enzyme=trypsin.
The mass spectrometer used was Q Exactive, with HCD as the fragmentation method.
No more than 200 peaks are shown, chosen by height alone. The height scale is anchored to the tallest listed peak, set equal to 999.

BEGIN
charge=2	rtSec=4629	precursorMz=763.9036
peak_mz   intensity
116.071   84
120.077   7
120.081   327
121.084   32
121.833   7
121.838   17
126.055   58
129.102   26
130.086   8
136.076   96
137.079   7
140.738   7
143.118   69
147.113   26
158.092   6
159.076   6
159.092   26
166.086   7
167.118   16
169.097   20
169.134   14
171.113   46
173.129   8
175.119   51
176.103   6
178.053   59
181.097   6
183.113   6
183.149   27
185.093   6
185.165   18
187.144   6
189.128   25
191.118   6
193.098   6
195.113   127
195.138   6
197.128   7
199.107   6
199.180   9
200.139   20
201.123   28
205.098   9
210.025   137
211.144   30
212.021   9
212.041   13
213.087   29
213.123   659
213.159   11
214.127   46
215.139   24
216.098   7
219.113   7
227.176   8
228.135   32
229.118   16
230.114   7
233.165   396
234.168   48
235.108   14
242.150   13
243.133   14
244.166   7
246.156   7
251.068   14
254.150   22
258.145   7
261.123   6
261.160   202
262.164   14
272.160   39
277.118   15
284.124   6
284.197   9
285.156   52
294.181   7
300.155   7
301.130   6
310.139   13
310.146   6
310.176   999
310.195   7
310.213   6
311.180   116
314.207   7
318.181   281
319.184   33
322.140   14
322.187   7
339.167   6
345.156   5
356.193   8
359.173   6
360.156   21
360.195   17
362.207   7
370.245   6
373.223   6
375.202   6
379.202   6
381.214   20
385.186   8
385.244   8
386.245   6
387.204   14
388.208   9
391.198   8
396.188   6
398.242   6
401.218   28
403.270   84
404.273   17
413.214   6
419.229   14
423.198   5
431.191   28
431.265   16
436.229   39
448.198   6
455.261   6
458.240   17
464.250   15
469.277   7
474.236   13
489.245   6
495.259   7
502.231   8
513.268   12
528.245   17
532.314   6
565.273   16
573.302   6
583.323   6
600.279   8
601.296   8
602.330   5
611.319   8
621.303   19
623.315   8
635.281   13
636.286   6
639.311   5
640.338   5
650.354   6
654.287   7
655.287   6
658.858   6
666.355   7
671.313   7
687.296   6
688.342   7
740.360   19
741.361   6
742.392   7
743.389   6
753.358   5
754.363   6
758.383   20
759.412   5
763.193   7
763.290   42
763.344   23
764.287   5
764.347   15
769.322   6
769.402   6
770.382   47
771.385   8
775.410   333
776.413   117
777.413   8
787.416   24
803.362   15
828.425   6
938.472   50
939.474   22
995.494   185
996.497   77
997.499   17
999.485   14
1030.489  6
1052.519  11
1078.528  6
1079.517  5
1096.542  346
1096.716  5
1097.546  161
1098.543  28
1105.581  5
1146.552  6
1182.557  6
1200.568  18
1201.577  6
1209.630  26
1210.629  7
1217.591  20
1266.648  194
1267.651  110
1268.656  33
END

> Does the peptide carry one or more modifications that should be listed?
No, none to report.

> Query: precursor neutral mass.
1525.793 Da. Working: subtract the proton mass 1.00728 from the m/z, then multiply by 2.

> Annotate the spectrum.
- 175.119: y1 +R
- 322.187: y2 +F
- 436.229: y3 +N
- 565.273: y4 +E
- 775.410: y6 +PL
- 938.472: y7 +Y
- 995.494: y8 +G
- 1096.542: y9 +T
- 1209.630: y10 +I
- 1266.648: y11 +G
- 261.160: b2 +FI
- 318.181: b3 +G
- 431.265: b4 +I
- 532.314: b5 +T
- 158.092: y1-NH3
- 758.383: y6-NH3
- 379.202: y6-H2O++
- 489.245: y8-H2O++
- 1078.528: y9-H2O
- 1079.517: y9-NH3
- 233.165: a2
- 403.270: a4
- 143.118: int. IG-CO
- 159.076: int. TG
- 171.113: int. IG
- 183.149: int. PL-CO
- 187.144: int. IT-CO
- 197.128: int. IT-H2O
- 211.144: int. PL
- 215.139: int. IT
- 243.133: int. LE
- 254.150: int. GIT-H2O
- 261.123: int. YP
- 272.160: int. GIT
- 284.197: int. IGI
- 322.140: int. TGY
- 385.244: int. IGIT
- 601.296: int. PLENF
- 120.081: immonium F
- 136.076: immonium Y
- 121.084: immonium F M+1
- 137.079: immonium Y M+1
- 234.168: a2 M+1
- 262.164: b2 M+1
- 319.184: b3 M+1
- 404.273: a4 M+1
- 776.413: y6 M+1
- 777.413: y6 M+2
- 939.474: y7 M+1
- 996.497: y8 M+1
- 997.499: y8 M+2
- 1097.546: y9 M+1
- 1098.543: y9 M+2
- 1210.629: y10 M+1
- 1267.651: y11 M+1
- 1268.656: y11 M+2

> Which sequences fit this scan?
FIGITGYPLENFR
Probability: 99%

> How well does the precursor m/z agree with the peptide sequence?
The m/z calculates to 763.9037, so the error is -0.2 ppm.

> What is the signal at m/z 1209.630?
m/z 1209.630 is due to y10, that is, the last 10 residues (ITGYPLENFR), charge 1+.

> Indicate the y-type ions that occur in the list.
y1, y2, y3, y4, y6, y7, y8, y9, y10 and y11.